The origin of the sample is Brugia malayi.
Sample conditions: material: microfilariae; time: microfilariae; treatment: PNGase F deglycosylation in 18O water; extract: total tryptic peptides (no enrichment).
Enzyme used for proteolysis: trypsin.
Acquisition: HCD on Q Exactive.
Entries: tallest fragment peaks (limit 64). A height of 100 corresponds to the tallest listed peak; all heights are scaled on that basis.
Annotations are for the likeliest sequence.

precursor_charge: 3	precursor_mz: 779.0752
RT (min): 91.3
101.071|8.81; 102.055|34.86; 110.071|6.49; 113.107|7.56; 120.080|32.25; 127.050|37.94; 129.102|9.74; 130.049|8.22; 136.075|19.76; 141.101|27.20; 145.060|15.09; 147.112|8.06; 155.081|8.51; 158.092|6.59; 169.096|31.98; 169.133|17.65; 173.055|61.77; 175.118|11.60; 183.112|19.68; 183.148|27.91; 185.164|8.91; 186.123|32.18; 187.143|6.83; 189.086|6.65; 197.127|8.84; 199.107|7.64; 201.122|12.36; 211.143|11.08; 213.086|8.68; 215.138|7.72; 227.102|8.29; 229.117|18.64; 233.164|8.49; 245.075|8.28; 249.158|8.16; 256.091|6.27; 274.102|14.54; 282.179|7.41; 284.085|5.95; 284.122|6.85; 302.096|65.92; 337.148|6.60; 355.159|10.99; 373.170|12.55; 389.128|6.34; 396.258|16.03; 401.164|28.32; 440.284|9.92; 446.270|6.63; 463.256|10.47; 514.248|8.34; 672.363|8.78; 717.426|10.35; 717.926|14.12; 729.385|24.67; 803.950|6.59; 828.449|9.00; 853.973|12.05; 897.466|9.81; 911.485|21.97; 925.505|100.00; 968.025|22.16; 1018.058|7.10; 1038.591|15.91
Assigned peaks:
175.118: y1
446.270: y4
672.363: y6
729.385: y7
828.449: y8
925.505: y9
463.256: y9++
1038.591: y10
717.426: y13++
853.973: y16++
911.485: y17++
968.025: y18++
173.055: b2
302.096: b3
401.164: b4
514.248: b5
158.092: y1-NH3
284.085: b3-H2O
145.060: a2
274.102: a3
373.170: a4
155.081: internal-GP
169.133: internal-PV-CO
183.148: internal-PI-CO
187.143: internal-TL-CO
197.127: internal-PV
199.107: internal-PE-CO
201.122: internal-EV-CO
211.143: internal-PI
213.086: internal-DP
215.138: internal-TL
227.102: internal-PE
229.117: internal-EV
245.075: internal-DE
284.122: internal-GPE
389.128: internal-DTGD
396.258: internal-PIK[+57.0215]
102.055: imm(E)
717.926: y13++ iso1
Potential peptides:
- GDEVIDTGDPIK[+57.0215]IPVGPETLGR | moderate